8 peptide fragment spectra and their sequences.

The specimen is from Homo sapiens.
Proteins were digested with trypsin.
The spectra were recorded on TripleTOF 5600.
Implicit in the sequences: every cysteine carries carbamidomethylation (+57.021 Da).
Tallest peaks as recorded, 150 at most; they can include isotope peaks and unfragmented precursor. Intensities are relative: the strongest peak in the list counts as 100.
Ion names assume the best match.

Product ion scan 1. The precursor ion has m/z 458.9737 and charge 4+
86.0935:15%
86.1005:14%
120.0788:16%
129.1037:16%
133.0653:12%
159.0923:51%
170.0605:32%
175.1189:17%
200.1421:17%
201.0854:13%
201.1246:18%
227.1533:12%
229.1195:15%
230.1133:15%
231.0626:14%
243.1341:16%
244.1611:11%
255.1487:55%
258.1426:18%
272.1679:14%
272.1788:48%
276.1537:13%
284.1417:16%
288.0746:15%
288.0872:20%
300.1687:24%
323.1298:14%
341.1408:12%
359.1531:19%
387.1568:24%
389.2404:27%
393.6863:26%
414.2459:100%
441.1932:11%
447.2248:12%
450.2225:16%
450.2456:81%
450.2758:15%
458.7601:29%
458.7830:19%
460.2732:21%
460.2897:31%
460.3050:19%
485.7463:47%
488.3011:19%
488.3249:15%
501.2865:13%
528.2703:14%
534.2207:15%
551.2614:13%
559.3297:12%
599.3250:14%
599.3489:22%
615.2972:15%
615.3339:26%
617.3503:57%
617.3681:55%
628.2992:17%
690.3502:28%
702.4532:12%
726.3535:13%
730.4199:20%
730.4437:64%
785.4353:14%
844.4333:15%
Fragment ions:
y1 175.1189
y4 414.2459
y5 501.2865
y6 615.3339
y8 844.4333
b2 231.0626
b3 288.0872
b4 387.1568
b5 534.2207
y3-NH3 300.1687
y7-NH3 726.3535
y10-NH3^2 528.2703
imm F 120.0788
Peptide call: DDGVFVQEVTQNSPAAR (near certain)
Modifications: none
Precursor mass error: -2.4 ppm
Intensity explained: 20%
Residues whose order the peaks leave open: V6-V9, T10-Q11, P14-A16

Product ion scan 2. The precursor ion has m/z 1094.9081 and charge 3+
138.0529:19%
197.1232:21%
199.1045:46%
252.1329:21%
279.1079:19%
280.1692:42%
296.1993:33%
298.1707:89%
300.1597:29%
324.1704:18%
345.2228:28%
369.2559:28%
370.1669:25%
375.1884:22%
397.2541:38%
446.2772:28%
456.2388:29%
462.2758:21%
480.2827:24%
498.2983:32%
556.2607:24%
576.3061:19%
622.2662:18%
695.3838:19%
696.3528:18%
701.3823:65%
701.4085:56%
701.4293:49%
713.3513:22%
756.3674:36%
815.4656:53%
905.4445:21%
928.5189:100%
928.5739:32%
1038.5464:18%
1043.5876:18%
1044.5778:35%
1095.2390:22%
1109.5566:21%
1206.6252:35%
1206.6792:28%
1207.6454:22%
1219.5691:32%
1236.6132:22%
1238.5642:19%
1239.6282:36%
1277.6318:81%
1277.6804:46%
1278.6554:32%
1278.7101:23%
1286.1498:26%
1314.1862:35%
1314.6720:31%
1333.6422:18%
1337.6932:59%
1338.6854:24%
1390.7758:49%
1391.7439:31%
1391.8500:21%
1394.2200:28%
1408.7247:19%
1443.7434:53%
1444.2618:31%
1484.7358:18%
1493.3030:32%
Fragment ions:
y3 345.2228
y4 446.2772
y7 701.3823
y9 928.5189
y11 1206.6252
y12 1277.6318
y25^2 1314.1862
y28^2 1443.7434
b2 199.1045
b3 298.1707
b5 498.2983
y29-NH3^2 1484.7358
b3-H2O 280.1692
b5-H2O 480.2827
b8-H2O 695.3838
Peptide call: TPVVTGTGPNFSLGELQGHLAYDLNPASTGLR (very likely)
Modifications: none
Precursor mass error: +10.5 ppm
Intensity explained: 33%
Residues whose order the peaks leave open: T1-P2, G6-T7, G8-L20, Y22-D23, L24-N25, P26-S28, G30-R32

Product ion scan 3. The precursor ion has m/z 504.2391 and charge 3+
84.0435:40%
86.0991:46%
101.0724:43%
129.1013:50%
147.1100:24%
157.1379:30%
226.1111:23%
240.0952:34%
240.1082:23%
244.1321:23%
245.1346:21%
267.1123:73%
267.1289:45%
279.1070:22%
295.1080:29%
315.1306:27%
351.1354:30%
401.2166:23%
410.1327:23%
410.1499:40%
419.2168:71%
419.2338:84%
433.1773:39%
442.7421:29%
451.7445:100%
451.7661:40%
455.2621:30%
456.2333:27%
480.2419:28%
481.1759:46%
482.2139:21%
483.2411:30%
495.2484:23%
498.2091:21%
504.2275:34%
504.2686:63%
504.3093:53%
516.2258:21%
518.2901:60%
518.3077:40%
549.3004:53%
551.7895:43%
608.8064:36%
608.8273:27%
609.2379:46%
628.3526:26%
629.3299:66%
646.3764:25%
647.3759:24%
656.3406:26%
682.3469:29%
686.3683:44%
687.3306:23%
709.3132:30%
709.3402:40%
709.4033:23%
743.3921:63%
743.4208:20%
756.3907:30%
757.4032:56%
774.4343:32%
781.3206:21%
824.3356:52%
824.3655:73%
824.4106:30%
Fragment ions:
y1 147.1100
y4 419.2168
y5 518.2901
y8^2 451.7445
y11^2 608.8064
b2 295.1080
b3 410.1327
b4 481.1759
b5 609.2379
y1-H2O 129.1013
y2-NH3 244.1321
y4-H2O 401.2166
y6-H2O 628.3526
y6-NH3 629.3299
y7-H2O 756.3907
a2 267.1123
int. DAQ 315.1306
imm Q-NH3 84.0435
Peptide call: MYDAQQQQVGTNK (near certain)
Modifications: none
Precursor mass error: +4.8 ppm
Intensity explained: 32%
Residues whose order the peaks leave open: M1-Y2, G10-N12

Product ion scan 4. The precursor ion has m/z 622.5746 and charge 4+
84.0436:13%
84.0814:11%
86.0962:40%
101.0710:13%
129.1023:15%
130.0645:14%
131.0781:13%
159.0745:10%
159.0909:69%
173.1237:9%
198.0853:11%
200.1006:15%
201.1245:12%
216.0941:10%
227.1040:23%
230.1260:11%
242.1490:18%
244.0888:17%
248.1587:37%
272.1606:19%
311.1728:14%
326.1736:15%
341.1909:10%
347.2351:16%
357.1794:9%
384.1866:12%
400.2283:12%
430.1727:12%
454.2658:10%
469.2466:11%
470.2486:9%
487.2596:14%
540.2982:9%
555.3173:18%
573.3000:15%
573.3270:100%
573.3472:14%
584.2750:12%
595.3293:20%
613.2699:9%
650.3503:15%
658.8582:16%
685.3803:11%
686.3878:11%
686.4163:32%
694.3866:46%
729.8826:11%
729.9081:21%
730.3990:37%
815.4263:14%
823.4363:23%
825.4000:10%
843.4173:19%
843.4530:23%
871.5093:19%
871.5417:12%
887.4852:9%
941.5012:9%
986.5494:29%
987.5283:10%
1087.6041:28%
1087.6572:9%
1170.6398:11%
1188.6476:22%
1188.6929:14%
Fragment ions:
y2 248.1587
y3 347.2351
y5 573.3270
y6 686.4163
y8 871.5093
y9 986.5494
y10 1087.6041
y11 1188.6476
y12^2 658.8582
y13^2 694.3866
y14^2 729.8826
b2 159.0745
b3 272.1606
b5 487.2596
b8 843.4173
y1-H2O 129.1023
y4-NH3^2 230.1260
y5-H2O 555.3173
y11-H2O 1170.6398
y12-NH3^2 650.3503
y13-H2O^2 685.3803
b5-H2O 469.2466
b8-H2O 825.4000
a8 815.4263
int. SI 201.1245
int. PE 227.1040
int. LQ 242.1490
int. PEV 326.1736
int. INE 357.1794
int. NEW 430.1727
imm E-H2O 84.0436
imm K-NH3 84.0814
imm L/I 86.0962
imm Q 101.0710
imm W 159.0909
Peptide call: SALQSINEWAAQTTDGKLPEVTK (near certain)
Modifications: none
Precursor mass error: +1.6 ppm
Intensity explained: 65%
Residues whose order the peaks leave open: S1-A2, Q4-S5, I6-E8, G16-K17, P19-E20, T22-K23

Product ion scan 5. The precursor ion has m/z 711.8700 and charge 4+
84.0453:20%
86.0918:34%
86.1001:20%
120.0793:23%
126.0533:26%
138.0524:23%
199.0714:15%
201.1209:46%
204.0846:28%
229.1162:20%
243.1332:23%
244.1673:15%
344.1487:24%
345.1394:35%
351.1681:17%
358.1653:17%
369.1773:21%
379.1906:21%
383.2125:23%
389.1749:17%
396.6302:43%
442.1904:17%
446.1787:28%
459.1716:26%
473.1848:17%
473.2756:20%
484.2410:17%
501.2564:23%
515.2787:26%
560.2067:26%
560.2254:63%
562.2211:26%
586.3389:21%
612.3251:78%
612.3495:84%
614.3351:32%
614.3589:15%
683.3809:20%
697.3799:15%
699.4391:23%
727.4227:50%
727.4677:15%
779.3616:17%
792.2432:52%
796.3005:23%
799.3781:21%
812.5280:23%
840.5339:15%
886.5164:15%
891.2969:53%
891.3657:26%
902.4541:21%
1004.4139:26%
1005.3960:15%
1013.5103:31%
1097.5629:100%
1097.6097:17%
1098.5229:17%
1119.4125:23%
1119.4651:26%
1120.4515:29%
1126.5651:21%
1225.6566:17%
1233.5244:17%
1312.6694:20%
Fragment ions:
y3 383.2125
y7 799.3781
y9 1013.5103
y10 1126.5651
y11 1225.6566
b4 501.2564
b5 614.3351
b6 727.4227
b4-NH3 484.2410
imm E-H2O 84.0453
imm F 120.0793
Peptide call: RALCLLLGPDFFTDVITIETADHAR (very likely)
Modifications: only the fixed ones
Precursor mass error: -4.6 ppm
Intensity explained: 16%
Residues whose order the peaks leave open: R1-C4, L7-D14, T17-I18, E19-D22, H23-R25

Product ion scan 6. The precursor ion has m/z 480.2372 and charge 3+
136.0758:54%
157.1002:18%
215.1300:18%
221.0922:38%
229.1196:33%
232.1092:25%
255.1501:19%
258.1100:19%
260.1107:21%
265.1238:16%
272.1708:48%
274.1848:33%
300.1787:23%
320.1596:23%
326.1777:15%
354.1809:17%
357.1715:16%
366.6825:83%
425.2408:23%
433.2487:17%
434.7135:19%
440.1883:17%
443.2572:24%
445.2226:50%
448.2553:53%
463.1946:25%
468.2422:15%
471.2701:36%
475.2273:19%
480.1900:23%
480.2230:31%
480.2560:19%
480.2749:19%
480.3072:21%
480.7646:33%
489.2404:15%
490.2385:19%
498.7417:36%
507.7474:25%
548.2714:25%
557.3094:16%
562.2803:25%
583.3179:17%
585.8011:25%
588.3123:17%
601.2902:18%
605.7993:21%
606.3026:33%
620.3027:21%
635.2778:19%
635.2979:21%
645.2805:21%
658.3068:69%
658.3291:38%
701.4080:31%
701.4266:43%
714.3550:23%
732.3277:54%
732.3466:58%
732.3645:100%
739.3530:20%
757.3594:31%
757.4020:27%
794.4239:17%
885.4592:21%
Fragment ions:
y4 433.2487
y5 548.2714
y6 635.2979
y7 732.3466
y7^2 366.6825
y9^2 498.7417
y11^2 605.7993
b2 229.1196
b4 443.2572
b5 606.3026
y7-H2O 714.3550
b4-H2O 425.2408
b5-H2O 588.3123
imm Y 136.0758
Peptide call: VEITYTPSDGTQK (near certain)
Modifications: none
Precursor mass error: -6.2 ppm
Intensity explained: 25%
Residues whose order the peaks leave open: V1-E2, I3-T4, G10-K13

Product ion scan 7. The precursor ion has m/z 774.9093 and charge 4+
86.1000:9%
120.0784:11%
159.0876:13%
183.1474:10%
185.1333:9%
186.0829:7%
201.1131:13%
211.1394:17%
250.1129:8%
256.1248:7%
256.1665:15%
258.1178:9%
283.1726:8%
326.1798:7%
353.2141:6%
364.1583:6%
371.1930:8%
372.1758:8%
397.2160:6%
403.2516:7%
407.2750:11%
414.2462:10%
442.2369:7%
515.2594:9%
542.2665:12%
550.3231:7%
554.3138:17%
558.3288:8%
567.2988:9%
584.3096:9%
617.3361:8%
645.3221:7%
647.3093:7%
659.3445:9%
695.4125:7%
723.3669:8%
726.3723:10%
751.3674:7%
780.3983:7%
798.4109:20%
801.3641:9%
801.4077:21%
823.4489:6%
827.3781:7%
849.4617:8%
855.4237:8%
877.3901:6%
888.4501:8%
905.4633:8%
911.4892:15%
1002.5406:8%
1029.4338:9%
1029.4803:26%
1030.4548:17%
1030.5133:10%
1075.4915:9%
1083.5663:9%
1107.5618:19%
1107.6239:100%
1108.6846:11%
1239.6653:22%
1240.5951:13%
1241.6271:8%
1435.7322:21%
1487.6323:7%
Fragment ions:
y5 567.2988
y9 1029.4803
y13 1435.7322
y15^2 823.4489
b5 584.3096
b7 798.4109
b8 855.4237
b14^2 726.3723
b7-H2O 780.3983
imm F 120.0784
Peptide call: YAHLVDVGQVGVNVPIPVPLPMFSFTGSR (very likely)
Modifications: none
Precursor mass error: -6.0 ppm
Intensity explained: 17%
Residues whose order the peaks leave open: Y1-V5, D6-V7, Q9-V14, P15-I16, P17-L20, P21-S24, F25-R29

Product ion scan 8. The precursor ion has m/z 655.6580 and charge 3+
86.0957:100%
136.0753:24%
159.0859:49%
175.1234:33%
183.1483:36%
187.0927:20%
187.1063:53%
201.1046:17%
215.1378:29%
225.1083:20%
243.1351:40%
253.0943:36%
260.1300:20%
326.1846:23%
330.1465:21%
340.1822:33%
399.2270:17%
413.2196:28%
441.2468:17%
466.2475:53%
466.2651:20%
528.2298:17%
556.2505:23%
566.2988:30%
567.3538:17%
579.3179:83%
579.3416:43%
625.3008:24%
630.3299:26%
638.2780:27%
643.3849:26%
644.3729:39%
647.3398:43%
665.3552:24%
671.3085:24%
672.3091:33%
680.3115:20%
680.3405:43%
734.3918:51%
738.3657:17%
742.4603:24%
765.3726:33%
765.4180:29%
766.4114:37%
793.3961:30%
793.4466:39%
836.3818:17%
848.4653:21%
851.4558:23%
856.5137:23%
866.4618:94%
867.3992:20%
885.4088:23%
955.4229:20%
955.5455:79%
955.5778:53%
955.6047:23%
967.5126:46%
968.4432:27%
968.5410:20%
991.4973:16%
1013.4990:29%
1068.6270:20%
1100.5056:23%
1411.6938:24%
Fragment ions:
y1 175.1234
y3 466.2475
y4 579.3179
y5 765.4180
y6 866.4618
y7 967.5126
y11 1411.6938
b8 885.4088
y3-NH3^2 225.1083
y6-H2O 848.4653
b8-H2O 867.3992
a2 187.1063
imm L/I 86.0957
imm Y 136.0753
Peptide call: DVPLETDDLTTWLYQR (very likely)
Modifications: none
Precursor mass error: -0.3 ppm
Intensity explained: 30%
Residues whose order the peaks leave open: D1-E5, T6-D8, Y14-Q15